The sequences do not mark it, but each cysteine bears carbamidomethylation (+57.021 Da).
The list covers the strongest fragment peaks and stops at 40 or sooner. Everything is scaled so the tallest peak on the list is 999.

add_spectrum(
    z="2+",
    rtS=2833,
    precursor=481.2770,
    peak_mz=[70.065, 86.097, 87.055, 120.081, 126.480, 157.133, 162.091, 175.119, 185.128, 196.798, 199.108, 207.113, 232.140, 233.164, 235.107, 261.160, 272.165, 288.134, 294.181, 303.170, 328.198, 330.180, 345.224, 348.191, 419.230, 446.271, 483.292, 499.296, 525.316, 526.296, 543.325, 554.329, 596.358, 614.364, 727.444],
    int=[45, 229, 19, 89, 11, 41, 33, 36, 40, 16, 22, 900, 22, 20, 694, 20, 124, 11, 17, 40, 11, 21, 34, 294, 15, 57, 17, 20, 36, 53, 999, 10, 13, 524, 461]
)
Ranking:
* SFLAPTLGR (99%)
PTMs: none
Elemental formula: C44H72N12O12
Error: +0.2 ppm
Source protein: Protein YOP1 (SMACR_06633, A0A8S8ZLR5)
Protein positions: 139-147
Precursor neutral mass: 960.539 Da
Peak assignments:
| m/z | ion |
|---|---|
| 70.065 | imm. P |
| 86.097 | imm. L/I |
| 120.081 | imm. F |
| 157.133 | int(LA-CO) |
| 175.119 | y1 |
| 185.128 | int(LA) |
| 199.108 | int(PT) |
| 207.113 | a2 |
| 232.140 | y2 |
| 233.164 | int(FL-CO) |
| 235.107 | b2 |
| 261.160 | int(FL) |
| 272.165 | y5++ |
| 328.198 | y3-NH3 |
| 330.180 | b3-H2O |
| 345.224 | y3 |
| 348.191 | b3 |
| 419.230 | b4 |
| 446.271 | y4 |
| 525.316 | y5-H2O |
| 526.296 | y5-NH3 |
| 543.325 | y5 |
| 614.364 | y6 |
| 727.444 | y7 |

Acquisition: The analysed material came from Sordaria macrospora. Recorded for this sample: strain: R19027 (wild type); genotype: wild type; genome: PRJNA391581; material: mycelium; time: 7 days; medium: BMM liquid medium; method: trypsin digestion, pH 8. Cleavage enzyme: trypsin.